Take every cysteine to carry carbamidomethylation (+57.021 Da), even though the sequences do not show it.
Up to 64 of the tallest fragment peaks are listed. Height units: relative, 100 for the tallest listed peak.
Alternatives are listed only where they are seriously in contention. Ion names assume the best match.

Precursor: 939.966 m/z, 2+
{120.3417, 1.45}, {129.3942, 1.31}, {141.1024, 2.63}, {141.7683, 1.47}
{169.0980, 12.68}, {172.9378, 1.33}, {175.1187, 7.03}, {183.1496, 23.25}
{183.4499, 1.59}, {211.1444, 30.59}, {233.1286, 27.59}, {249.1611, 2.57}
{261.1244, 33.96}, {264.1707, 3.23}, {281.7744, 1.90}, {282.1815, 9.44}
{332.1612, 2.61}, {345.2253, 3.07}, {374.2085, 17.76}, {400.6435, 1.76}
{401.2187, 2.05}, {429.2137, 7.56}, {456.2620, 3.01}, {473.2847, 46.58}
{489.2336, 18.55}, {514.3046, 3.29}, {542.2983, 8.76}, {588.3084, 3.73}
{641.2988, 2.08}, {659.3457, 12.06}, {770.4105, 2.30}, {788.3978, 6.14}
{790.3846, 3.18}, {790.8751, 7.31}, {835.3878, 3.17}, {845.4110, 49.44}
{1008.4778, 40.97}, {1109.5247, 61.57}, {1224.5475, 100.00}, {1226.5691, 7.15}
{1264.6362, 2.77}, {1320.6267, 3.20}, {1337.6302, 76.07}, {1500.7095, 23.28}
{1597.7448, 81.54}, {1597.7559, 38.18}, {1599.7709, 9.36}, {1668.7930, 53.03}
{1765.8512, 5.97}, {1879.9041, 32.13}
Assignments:
175.12 y1 +R
345.23 y3 +GL
473.28 y4 +Q
588.31 y5 +D
659.35 y6 +A
788.40 y7 +E
845.41 y8 +G
1008.48 y9 +Y
1109.52 y10 +T
1224.55 y11 +D
1337.63 y12 +L
1500.71 y13 +Y
1597.74 y14 +P
1668.79 y15 +A
1765.85 y16 +P
211.14 b2 +LP
282.18 b3 +A
542.30 b5 +PY
770.41 b7 +LD
456.26 y4-NH3
1320.63 y12-NH3
790.38 y14-H2O++
790.88 y14-NH3++
264.17 b3-H2O
183.15 a2
514.30 a5
141.10 internal-PA-CO
169.10 internal-PA
233.13 internal-PY-CO
261.12 internal-PY
332.16 internal-APY
374.21 internal-PYL
429.21 internal-PAPY
489.23 internal-PYLD
Suggested sequence: LPAPYLDTYGEADQGLR [near certain]
Mods: none
Monoisotopic mass: 1877.9159 Da
Matched intensity: 88%
Protein: E3 ubiquitin-protein ligase (LOC113500132, A0A7E5W7Z3)
Residues: 1723-1739
Species: Trichoplusia ni
Measured neutral mass: 1877.917 Da
Stretches of unproven order: G15-L16

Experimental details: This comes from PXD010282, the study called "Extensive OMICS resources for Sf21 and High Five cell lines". The study's record names Spodoptera frugiperda and Trichoplusia ni. Sample conditions: strain: High Five; material: cells; extract: tryptic peptides, high pH reversed-phase prefractionated; method: MaxQuant Andromeda peak list, HCD FTMS. The digestion used trypsin. Multiply charged fragments may be listed at their singly charged m/z, since the data were charge-deconvoluted.